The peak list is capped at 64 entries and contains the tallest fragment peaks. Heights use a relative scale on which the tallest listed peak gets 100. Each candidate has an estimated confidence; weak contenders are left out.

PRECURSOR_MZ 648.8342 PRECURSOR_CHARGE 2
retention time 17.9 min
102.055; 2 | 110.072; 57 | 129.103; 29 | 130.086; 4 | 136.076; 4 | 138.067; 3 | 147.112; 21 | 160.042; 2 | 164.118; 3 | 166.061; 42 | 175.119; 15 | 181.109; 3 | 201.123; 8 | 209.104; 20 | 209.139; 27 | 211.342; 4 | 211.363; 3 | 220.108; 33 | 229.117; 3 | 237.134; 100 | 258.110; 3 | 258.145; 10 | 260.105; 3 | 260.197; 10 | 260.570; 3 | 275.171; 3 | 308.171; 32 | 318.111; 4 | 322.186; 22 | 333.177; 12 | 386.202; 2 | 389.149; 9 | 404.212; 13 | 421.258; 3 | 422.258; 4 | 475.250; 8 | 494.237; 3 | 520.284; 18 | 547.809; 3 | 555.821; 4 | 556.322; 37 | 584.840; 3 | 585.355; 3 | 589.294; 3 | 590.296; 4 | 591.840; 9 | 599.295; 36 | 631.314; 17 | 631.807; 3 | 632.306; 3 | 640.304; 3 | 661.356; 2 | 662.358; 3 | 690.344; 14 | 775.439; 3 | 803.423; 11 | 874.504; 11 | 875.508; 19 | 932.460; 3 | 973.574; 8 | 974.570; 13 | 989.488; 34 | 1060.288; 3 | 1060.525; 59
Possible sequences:
* VHAGEITNAAGEK	almost certain, 99%
PTMs: none
Molecular formula: C54H89N17O20
Error: +5.3 ppm
Cleavages seen: 11 of 12
Order taken from the database: G11-E12
Peak assignments: immonium E at 102.06; immonium H at 110.07; y1-H2O at 129.10; y1-NH3 at 130.09; y1 at 147.11; int HA-CO at 181.11; int HA at 209.10; a2 at 209.14; b2 at 237.13; int AGE at 258.11; y2-H2O at 258.15; b3 at 308.17; y3 at 333.18; y4-H2O at 386.20; y4 at 404.21; y5 at 475.25; b5 at 494.24; y6 at 589.29; y12-H2O++ at 590.30; y12++ at 599.30; y7 at 690.34; y8 at 803.42; y9 at 932.46; y10 at 989.49; y11 at 1060.53

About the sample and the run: Digestion of the proteins employed trypsin. Instrument = Q Exactive HF.